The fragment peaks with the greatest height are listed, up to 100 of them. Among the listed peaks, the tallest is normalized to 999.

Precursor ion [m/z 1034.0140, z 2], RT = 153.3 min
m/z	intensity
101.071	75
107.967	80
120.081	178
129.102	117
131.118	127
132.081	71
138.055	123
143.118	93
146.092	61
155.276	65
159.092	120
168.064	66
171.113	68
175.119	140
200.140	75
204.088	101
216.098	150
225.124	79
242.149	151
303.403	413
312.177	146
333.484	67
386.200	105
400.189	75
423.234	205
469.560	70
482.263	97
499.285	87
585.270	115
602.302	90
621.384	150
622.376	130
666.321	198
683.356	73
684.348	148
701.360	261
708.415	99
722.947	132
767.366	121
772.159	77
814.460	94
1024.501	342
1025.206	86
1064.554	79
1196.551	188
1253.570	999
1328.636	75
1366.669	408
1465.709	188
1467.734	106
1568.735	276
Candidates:
1. GITNLCVIGGDGSLTGADTFR, probability 0.99
PTMs: none | Theoretical neutral mass: 2066.0103 Da | Share of listed intensity explained: 61% | Source protein: ATP-dependent 6-phosphofructokinase, muscle type (PFKM, P08237) | Position in protein: 109-129 | Taxon: Homo sapiens | Neutral mass: 2066.013 Da
Peak identities: 120.081 is immonium F, 143.118 is a2+, 171.113 is b2+, 175.119 is y1+, 216.098 is int(TN), 386.200 is b4+, 423.234 is y3+, 482.263 is b5-NH3+, 499.285 is b5+, 585.270 is b6-NH3+, 602.302 is b6+, 666.321 is y6+, 683.356 is b7-H2O+, 684.348 is b7-NH3+, 701.360 is b7+, 767.366 is y7+, 814.460 is b8+, 1024.501 is y10+, 1196.551 is y12+, 1253.570 is y13+, 1366.669 is y14+, 1465.709 is y15+, 1568.735 is y16+

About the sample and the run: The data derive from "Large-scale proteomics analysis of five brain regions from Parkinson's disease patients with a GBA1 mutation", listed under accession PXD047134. Sample organism: Homo sapiens. Conditions of this sample: material: brain tissue; clinical group: idiopathic Parkinson's disease. Digestion enzyme: trypsin. Spectra were recorded on Q Exactive HF using HCD fragmentation.